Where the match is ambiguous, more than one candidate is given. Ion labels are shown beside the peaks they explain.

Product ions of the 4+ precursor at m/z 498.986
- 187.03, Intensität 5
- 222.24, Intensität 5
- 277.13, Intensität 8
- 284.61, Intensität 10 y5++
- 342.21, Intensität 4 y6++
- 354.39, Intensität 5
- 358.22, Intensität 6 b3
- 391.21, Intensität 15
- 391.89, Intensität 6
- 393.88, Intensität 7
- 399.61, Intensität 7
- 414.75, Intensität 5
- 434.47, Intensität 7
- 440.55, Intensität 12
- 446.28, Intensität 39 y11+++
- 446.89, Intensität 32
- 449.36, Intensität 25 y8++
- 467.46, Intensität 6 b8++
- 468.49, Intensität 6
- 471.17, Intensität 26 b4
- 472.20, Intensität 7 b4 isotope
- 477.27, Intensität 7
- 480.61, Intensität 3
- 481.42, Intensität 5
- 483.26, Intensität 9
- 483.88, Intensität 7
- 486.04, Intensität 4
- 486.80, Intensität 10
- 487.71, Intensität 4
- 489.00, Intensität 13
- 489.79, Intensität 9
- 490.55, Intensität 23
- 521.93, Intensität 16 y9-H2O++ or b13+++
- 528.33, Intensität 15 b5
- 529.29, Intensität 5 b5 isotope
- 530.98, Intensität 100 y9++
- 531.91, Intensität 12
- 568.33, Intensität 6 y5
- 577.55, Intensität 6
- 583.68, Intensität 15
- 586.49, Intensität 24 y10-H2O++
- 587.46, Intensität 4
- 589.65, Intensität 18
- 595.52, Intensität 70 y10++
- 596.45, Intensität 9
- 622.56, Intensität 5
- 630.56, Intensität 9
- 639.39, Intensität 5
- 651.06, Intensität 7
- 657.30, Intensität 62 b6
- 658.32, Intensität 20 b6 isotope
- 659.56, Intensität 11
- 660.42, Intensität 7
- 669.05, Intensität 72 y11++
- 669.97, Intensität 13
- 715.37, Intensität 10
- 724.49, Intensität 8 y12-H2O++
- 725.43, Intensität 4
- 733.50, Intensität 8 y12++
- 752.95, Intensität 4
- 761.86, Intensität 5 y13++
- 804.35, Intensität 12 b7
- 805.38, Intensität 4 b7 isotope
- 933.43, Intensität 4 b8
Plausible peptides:
* HGYIGEFEYVDDHRAGK - 0.99
Mods: none
Elemental formula: C89H125N25O28
Calculated monoisotopic mass: 1991.9126 Da
Bond coverage: 9 of 16
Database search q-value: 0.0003
Neutral mass: 1991.915 Da
Residues the ladder does not order: H1-Y3, V10-D11, H13-K17

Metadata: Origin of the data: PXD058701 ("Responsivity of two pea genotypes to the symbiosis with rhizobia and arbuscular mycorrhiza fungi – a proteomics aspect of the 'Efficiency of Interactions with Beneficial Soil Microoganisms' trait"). Species of origin: Lathyrus oleraceus. Experimental condition: strain: k-3358 (low responsive); material: root; treatment: non-inoculated control; time: 4 weeks growth; medium: non-sterile soil. The protein sample was treated with trypsin for digestion. Tandem mass spectra were obtained on LTQ Orbitrap by means of CID fragmentation. The fragment scans are low resolution (about ±0.5 m/z).